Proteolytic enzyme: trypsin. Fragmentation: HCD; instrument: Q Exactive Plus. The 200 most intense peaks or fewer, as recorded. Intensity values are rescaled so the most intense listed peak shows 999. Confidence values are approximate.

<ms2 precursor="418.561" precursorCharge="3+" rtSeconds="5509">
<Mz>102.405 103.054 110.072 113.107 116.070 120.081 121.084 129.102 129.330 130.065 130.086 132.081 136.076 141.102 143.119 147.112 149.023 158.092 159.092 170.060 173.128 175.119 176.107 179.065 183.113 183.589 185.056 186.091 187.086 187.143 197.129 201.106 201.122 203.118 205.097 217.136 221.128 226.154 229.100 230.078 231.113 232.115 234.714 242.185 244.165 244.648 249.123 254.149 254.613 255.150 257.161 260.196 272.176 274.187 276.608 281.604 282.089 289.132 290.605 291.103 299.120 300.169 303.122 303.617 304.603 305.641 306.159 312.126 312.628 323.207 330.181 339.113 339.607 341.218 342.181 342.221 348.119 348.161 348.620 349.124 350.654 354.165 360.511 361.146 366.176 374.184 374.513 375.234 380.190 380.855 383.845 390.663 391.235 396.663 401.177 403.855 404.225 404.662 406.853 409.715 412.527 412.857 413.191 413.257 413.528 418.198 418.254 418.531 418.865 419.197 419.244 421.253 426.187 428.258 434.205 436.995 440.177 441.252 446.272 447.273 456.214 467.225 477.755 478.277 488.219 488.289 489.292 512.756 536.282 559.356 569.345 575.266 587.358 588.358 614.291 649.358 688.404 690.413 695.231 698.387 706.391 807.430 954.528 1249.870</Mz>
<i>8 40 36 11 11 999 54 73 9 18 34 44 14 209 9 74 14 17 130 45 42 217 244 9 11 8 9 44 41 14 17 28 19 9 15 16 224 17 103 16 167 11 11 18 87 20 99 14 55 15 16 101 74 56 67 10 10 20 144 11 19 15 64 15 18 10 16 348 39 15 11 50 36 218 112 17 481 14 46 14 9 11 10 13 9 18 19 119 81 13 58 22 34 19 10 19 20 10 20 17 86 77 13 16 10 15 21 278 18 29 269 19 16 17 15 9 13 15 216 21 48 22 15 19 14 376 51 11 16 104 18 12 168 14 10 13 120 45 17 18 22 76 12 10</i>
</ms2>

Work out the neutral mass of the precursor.
That works out to 1252.661 Da: (m/z − 1.00728) × 3.

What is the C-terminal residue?
The residue is lysine (K).

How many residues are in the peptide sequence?
It has 10 residues.

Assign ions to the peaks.
147.112  y1
244.165  y2
341.218  y3
478.277  y4
706.391  y6
807.430  y7
404.225  y7^2+
477.755  y8^2+
300.169  b2
129.102  y1-18
130.086  y1-17
226.154  y2-18
323.207  y3-18
272.176  a2
366.176  int LDH
467.225  int TLDH
110.072  Imm-H
120.081  Imm-F
159.092  Imm-W
121.084  Imm-F M+1
342.221  y3 M+1

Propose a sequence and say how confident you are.
LWFTLDHPPK 98%

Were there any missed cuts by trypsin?
No missed cleavages.

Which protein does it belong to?
NADH-cytochrome b5 reductase 1 (CYB5R1, Q9UHQ9), residues 239 to 248.

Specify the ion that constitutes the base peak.
At m/z 120.081 the ion is Imm-F, which denotes the immonium ion of phenylalanine.

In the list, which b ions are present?
b2.